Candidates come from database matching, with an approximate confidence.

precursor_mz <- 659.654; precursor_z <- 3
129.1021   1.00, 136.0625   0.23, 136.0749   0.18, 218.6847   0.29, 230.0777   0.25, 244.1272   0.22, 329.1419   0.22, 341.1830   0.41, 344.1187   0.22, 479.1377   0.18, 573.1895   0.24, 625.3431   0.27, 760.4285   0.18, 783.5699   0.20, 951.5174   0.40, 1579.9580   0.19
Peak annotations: 625.3431 is y6 | 951.5174 is y10 | 230.0777 is b2 | 344.1187 is b3 | 573.1895 is b5 | 129.1021 is y1-H2O | 341.1830 is int PDK
Ranking:
1. NDNNDIPDKPSAAHGANVK [strong]
Chemical formula: C81H129N27O31
Theoretical neutral mass: 1975.9348 Da
Share of listed intensity explained: 59%
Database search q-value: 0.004
Precursor neutral mass: 1975.940 Da

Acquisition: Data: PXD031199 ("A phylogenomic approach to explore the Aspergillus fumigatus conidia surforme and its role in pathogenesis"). Conditions of this sample: material: conidial surface peptides (trypsin shaving); medium: potato dextrose agar. Peptides were produced with trypsin as the protease. Measured on Q Exactive HF.